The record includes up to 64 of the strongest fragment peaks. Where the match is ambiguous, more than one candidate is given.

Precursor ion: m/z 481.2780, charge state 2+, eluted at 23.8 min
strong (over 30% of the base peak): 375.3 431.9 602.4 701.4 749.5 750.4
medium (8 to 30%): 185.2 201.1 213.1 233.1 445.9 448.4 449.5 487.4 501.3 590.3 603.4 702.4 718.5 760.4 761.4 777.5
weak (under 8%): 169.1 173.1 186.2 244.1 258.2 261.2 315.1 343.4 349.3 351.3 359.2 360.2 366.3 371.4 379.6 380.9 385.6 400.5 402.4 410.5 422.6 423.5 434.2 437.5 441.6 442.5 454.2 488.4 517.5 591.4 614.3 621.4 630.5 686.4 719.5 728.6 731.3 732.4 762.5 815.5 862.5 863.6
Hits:
1. VLFDSRPK, 0.90
Modifications: none | Elemental formula: C44H72N12O12 | Monoisotopic mass: 960.5393 Da | Mass error: +2.3 ppm | Share of listed intensity explained: 58%
Annotated peaks:
185.2 → a(2)
213.1 → b(2)
375.3 → y(6)^2+
400.5 → y(3)
431.9 → y(7)^2+
487.4 → y(4)
488.4 → y(4) 13C
602.4 → y(5)
603.4 → y(5) 13C
701.4 → b(6)-NH3
702.4 → b(6)-NH3 13C
718.5 → b(6)
719.5 → b(6) 13C
749.5 → y(6)
750.4 → y(6) 13C
815.5 → b(7)
862.5 → y(7)
863.6 → y(7) 13C

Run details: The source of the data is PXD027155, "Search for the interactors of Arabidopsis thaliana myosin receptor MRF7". Origin (species): Arabidopsis thaliana. The sample: strain: Col-0; material: whole seedlings; genotype: overexpression of GFP-MRF7; treatment: GFP-Trap pull-down; time: 2 weeks; medium: half-strength MS agar; extract: GFP-Trap co-immunoprecipitate, in-gel trypsin digest. Digestion enzyme: trypsin. For these measurements the instrument was LTQ Orbitrap Velos and fragmentation was done by CID. MS2 resolution: low (0.5 m/z tolerance).